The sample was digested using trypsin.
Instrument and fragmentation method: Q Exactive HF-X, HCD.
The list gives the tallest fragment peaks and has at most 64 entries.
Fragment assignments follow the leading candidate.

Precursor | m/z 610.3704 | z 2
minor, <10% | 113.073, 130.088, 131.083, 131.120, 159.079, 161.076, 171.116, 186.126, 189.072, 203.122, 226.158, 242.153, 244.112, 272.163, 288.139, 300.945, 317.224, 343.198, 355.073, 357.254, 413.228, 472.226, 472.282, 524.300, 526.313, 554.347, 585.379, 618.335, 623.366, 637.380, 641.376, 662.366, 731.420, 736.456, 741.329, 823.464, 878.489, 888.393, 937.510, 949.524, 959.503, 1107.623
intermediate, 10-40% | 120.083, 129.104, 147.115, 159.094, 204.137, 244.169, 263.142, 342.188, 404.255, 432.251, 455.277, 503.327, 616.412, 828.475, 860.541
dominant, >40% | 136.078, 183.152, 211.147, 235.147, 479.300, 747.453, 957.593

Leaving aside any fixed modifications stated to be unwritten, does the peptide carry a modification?
Negative.

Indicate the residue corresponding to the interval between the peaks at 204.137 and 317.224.
Gap of 113.087 observed, consistent with residue mass 113.084 for leucine or isoleucine (L/I).

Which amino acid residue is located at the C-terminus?
K, lysine.

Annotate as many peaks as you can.
147.115 = y1 +K, 204.137 = y2 +G, 317.224 = y3 +I, 404.255 = y4 +S, 503.327 = y5 +V, 616.412 = y6 +I, 747.453 = y7 +M, 860.541 = y8 +I, 957.593 = y9 +P, 479.300 = y9²⁺, 263.142 = b2 +YV, 129.104 = y1-H2O, 130.088 = y1-NH3, 186.126 = y2-H2O, 342.188 = b3-H2O, 235.147 = a2, 171.116 = internal IG, 183.152 = internal PI-CO, 211.147 = internal PI, 455.277 = internal PIMI, 554.347 = internal PIMIV, 641.376 = internal PIMIVS, 136.078 = Y immonium

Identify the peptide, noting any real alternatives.
1. YVPIMIVSIGK - 99%

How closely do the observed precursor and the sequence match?
That is an error of +17.7 ppm, since the calculated m/z is 610.3596.